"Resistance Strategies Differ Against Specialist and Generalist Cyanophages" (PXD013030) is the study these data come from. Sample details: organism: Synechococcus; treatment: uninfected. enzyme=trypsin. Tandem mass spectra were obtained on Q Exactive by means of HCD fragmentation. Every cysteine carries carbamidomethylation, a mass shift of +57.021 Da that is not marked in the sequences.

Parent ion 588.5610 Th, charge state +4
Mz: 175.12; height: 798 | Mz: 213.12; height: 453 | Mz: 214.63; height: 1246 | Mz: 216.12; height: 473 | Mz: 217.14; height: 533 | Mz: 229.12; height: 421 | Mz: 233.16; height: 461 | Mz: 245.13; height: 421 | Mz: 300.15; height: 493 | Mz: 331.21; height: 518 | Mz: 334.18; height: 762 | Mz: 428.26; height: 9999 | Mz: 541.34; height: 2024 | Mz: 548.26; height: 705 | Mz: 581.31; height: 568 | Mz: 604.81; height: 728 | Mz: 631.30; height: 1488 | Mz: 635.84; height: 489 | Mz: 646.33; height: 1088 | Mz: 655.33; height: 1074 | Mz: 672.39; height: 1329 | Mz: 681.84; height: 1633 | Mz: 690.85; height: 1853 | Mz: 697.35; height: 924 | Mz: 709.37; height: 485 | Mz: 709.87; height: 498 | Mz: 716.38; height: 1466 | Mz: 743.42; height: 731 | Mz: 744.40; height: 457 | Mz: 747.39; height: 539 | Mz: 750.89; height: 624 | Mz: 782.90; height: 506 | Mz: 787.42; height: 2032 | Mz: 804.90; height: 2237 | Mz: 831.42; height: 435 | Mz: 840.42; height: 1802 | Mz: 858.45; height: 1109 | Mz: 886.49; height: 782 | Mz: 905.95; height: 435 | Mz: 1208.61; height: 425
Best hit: KSVHEPMQTGITAIDAMIPVGR (prob. 99%)
Mods: none
Molecular formula: C101H171N29O31S2
Monoisotopic mass: 2350.2137 Da
Backbone bonds with an ion: 12 of 21
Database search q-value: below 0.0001
Observed mass: 2350.215 Da
Residues whose order the peaks leave open: K1-E5, P6-G10, V20-G21
What each peak is: 428.26 -> y4; 804.90 -> b15++; 541.34 -> y5; 690.85 -> b13++; 840.42 -> b16++; 681.84 -> b13-H2O++; 672.39 -> y6; 214.63 -> y4++; 858.45 -> y8; 646.33 -> b12-H2O++; 655.33 -> b12++; 175.12 -> y1; 743.42 -> y7; 604.81 -> b11++; 548.26 -> b10++; 581.31 -> b5; 747.39 -> b14++; 331.21 -> y3; 300.15 -> internal AID; 831.42 -> b16-H2O++; 905.95 -> b17++; 1208.61 -> b11; 229.12 -> internal ID